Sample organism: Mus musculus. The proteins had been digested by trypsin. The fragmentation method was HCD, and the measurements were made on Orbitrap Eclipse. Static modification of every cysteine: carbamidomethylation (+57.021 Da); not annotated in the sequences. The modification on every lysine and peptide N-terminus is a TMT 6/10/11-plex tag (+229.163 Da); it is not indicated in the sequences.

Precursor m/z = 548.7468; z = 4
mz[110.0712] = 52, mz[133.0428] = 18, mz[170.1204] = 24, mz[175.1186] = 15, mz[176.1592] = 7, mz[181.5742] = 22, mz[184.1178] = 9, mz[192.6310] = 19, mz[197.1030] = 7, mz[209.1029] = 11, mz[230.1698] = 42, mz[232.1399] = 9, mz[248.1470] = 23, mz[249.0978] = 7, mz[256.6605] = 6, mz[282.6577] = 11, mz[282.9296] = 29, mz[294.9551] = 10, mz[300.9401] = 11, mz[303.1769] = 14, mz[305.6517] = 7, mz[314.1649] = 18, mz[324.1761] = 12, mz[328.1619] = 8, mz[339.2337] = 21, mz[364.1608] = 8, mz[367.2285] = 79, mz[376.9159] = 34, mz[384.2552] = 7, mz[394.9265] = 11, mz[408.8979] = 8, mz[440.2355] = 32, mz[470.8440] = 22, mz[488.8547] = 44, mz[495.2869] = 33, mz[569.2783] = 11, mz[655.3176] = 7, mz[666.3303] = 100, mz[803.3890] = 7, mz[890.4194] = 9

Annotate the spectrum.
110.0712 -> immonium H, 133.0428 -> immonium C(cam), 175.1186 -> y1, 184.1178 -> b1 2+, 209.1029 -> int HA, 230.1698 -> cleaved tag, 232.1399 -> y2, 248.1470 -> b2 2+, 303.1769 -> y3, 328.1619 -> b3 2+, 339.2337 -> a1, 364.1608 -> int HPE, 367.2285 -> b1, 440.2355 -> y4, 495.2869 -> b2, 569.2783 -> y5, 655.3176 -> b3, 666.3303 -> y6, 803.3890 -> y7, 890.4194 -> y8

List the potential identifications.
HQCTCGNTNSHPEHAGR
How sure: 99%

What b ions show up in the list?
b1, b2 and b3.

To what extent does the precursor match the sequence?
The deviation from the calculated m/z of 548.7472 is -0.8 ppm.

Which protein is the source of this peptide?
Histone deacetylase 4 (Hdac4, Q6NZM9), residues 662 to 678.

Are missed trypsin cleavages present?
None were missed.